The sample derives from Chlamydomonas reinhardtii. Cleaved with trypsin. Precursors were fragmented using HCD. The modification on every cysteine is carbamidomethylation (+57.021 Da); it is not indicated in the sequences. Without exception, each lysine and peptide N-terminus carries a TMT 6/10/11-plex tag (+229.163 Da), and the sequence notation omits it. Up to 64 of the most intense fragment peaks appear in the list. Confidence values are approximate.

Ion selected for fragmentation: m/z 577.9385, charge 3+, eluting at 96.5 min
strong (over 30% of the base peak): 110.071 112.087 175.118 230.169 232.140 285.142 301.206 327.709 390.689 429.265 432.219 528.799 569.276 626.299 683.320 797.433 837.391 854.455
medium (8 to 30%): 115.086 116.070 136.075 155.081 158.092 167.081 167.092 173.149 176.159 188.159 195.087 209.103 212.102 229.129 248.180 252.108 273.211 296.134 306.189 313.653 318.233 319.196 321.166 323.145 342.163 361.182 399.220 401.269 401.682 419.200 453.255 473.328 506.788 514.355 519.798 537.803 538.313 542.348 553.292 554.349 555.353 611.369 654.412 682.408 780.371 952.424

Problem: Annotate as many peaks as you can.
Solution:
230.17 tag ion
683.32 y7+
429.27 b2+
432.22 y4+
110.07 immonium H
232.14 y2+
175.12 y1+
797.43 b6-H3PO4+
854.46 b7-H3PO4+
301.21 b1+
285.14 y5++
390.69 y8++
837.39 y9+
112.09 immonium R-NH3
569.28 y5+
626.30 y6+
419.20 y9++
361.18 y3+
158.09 y1-NH3+
611.37 b4-H3PO4+
401.27 a2+
542.35 b3+
342.16 y7++
155.08 internal GP
273.21 a1+
682.41 b5-H3PO4+
313.65 y6++
195.09 internal GH
209.10 internal HA
252.11 internal GGH
212.10 internal GPG
323.15 internal GGHA
514.36 a3+
167.09 internal GH-CO
952.42 b7+

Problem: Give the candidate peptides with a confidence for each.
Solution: AQLS[Phospho]ADGPGGHAEGR 0.99

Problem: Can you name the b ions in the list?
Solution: b1, b2, b3 and b7.